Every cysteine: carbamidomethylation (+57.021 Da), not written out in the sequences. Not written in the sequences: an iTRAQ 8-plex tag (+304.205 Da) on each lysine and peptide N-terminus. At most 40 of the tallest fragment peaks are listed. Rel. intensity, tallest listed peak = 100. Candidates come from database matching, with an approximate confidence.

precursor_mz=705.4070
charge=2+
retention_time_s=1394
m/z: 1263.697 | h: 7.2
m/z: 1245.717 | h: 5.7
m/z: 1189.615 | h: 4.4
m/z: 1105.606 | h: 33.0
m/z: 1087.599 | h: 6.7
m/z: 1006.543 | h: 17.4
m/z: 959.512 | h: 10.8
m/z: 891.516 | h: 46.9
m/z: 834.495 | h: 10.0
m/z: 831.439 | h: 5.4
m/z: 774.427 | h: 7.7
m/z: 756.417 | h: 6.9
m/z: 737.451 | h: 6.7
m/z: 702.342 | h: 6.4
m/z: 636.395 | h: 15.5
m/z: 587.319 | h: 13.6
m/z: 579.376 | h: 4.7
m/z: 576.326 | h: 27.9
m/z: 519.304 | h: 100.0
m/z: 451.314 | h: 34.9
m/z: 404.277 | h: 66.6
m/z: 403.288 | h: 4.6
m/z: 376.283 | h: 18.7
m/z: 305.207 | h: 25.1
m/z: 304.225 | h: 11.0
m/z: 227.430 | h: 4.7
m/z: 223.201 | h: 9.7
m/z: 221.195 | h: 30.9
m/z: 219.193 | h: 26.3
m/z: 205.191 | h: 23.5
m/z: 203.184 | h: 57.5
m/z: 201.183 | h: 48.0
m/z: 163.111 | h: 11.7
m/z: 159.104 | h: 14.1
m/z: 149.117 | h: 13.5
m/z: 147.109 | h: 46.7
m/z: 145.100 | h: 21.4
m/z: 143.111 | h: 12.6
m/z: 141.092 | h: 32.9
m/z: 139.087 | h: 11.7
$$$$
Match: VDGPTGQK
Certainty: almost certain, 99%
Chemical formula: C47[13C]14H104N16[15N]2O19 | Mass error: -10.0 ppm | Share of listed intensity explained: 44% | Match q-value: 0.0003
What each peak is: 519.304 (b_2), 404.277 (b_1), 891.516 (y_6), 451.314 (y_1), 576.326 (b_3), 376.283 (a_1), 1006.543 (y_7), 636.395 (y_3), 959.512 (b_7), 834.495 (y_5), 774.427 (b_5), 756.417 (b_5-H2O), 737.451 (y_4), 831.439 (b_6), 579.376 (y_2)

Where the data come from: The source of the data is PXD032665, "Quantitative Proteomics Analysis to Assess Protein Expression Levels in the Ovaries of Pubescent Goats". Sample organism: Capra hircus. Recorded for this sample: strain: Anhui white goat; material: ovary; itraq mix: prepubertal and pubertal ovaries. The sample was digested using trypsin. Run on Q Exactive HF.